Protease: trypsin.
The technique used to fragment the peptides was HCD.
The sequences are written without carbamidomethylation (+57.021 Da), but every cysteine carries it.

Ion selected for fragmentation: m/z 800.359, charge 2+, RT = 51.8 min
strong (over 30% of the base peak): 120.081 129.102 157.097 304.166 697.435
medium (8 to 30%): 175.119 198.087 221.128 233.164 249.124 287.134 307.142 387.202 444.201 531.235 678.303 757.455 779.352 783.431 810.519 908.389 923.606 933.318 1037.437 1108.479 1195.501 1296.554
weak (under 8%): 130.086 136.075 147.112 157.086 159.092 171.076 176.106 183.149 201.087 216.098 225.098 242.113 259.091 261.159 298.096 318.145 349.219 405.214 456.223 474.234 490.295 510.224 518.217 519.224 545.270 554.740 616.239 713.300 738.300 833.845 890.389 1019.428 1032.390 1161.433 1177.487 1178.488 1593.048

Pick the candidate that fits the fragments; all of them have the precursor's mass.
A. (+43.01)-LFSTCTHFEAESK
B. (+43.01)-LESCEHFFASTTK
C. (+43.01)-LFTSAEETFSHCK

C, sequence (+43.01)-LFTSAEETFSHCK. Matched b and y ions by option: 9 for A, 2 for B and 16 for C.

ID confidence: very strong
Peak labels:
immonium F	120.08
a(1)	129.10
b(1)	157.10
b(2)	304.17
y(10)	1195.50
y(3)	444.20
y(2)	307.14
y(8)	1037.44
y(7)	908.39
y(4)	531.24
y(6)	779.35
y(11)	1296.55
y(9)	1108.48
y(5)	678.30
b(3)-H2O	387.20
int(FT)	249.12
int(FT-CO)	221.13
y(1)	147.11
b(3)	405.21
y(1)-NH3	130.09
int(HC)	298.10
int(SH)	225.10
y(8) 2+	519.22
y(9) 2+	554.74
y(8)-H2O	1019.43
b(4)-H2O	474.23
y(10)-NH3	1178.49
y(7)-H2O	890.39
b(5)-H2O	545.27
int(EE)	259.09
int(AE)	201.09
y(10)-H2O	1177.49
Another precursor seems to contribute: DRDNDSDDVESNLLLPAGIALR, charge 3, m/z 800.07; its peaks: y(1) 175.12, y(7) 697.44, y(8) 810.52, y(9) 923.61, b(8) 933.32, b(9) 1032.39, b(10) 1161.43